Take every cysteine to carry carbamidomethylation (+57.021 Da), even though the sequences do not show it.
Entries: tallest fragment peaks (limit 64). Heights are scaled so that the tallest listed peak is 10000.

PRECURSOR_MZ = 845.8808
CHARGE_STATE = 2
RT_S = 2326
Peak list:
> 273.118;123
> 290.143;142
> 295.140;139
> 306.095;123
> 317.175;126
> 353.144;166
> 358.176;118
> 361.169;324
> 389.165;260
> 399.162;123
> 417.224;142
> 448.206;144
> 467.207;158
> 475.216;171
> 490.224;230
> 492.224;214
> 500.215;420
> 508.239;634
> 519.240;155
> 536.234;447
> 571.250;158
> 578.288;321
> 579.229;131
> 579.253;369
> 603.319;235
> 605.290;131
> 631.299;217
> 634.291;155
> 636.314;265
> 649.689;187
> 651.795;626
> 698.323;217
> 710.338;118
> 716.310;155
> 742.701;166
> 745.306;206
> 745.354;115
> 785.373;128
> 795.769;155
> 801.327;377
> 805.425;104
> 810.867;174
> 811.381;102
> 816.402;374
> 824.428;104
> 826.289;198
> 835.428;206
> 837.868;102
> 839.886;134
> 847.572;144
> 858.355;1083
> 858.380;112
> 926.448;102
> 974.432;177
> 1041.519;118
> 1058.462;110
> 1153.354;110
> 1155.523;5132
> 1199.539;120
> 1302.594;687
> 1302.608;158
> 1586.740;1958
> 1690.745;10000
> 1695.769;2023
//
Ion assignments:
  290.143 y2
  492.224 y4
  801.327 y7
  858.355 y8
  1058.462 y10
  1155.523 y11
  1302.594 y12
  651.795 y12 2+
  716.310 y13 2+
  389.165 b4
  536.234 b5
  1199.539 b12
  273.118 y2-NH3
  361.169 a4
  508.239 a5
  1690.745 p
  475.216 int. TEFP
Suggested sequence: ASTEFPTVGGHDAMDR, probability 99%
Formula: C70H107N21O26S; Explained intensity: 64%; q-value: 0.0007; Protein: Outer membrane protein beta-barrel domain-containing protein (BKM63_07515, A0A1J7CAI1); Measured neutral mass: 1689.747 Da

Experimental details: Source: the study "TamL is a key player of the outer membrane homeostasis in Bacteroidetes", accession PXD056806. The sample was taken from Flavobacterium johnsoniae. Sample details: medium: CYE medium. Digestion: trypsin. Acquisition instrument: timsTOF Pro.